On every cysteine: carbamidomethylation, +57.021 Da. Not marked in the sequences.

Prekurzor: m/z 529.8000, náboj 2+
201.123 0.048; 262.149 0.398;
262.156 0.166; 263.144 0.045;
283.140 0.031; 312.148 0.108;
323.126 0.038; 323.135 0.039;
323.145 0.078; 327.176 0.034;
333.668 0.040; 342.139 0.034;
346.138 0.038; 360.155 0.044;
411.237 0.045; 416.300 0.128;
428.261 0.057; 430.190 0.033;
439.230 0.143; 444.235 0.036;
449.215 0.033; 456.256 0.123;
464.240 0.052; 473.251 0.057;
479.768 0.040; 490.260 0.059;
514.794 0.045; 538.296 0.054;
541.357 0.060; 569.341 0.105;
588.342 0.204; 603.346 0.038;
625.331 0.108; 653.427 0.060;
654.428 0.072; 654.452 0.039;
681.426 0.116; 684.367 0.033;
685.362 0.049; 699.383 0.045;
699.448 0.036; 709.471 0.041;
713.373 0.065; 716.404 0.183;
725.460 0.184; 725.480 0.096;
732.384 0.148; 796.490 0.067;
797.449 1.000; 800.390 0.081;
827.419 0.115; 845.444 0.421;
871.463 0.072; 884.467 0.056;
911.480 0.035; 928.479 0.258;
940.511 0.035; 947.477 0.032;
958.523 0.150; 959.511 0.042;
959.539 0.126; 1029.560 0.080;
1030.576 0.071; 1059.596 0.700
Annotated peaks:
262.15,y2
490.26,y4
603.35,y5
732.38,y6
473.25,y8(2+)
456.26,b4
569.34,b5
797.45,b7
884.47,b8
360.16,y3-NH3
871.46,y7-NH3
928.48,y8-NH3
439.23,b4-NH3
428.26,a4
Proposed peptides: {"IGREIIDSR": 0.99}
Modified residues: none
Formula: C44H79N15O15
Precursor error: -2.4 ppm
Source protein: Enolase (eno, P0A6Q1)
Residues: 8-16
Precursor neutral mass: 1057.585 Da
Peptide ends: one end was not made by the enzyme
Stretches of unproven order: G2-R3, I6-D7

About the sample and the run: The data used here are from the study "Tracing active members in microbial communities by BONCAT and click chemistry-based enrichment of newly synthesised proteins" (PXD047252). Species listed for the study: Saccharomyces cerevisiae and Escherichia coli str. K-12 substr. W3110. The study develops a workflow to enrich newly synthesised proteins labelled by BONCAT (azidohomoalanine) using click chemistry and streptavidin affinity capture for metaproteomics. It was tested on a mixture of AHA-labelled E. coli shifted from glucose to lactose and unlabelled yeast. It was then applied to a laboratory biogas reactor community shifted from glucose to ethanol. Recorded for this sample: extract: newly synthesised protein eluate (amino acid-blocked streptavidin beads). Proteins were subjected to digestion with trypsin. Acquisition instrument: Bruker Daltonics timsTOF series.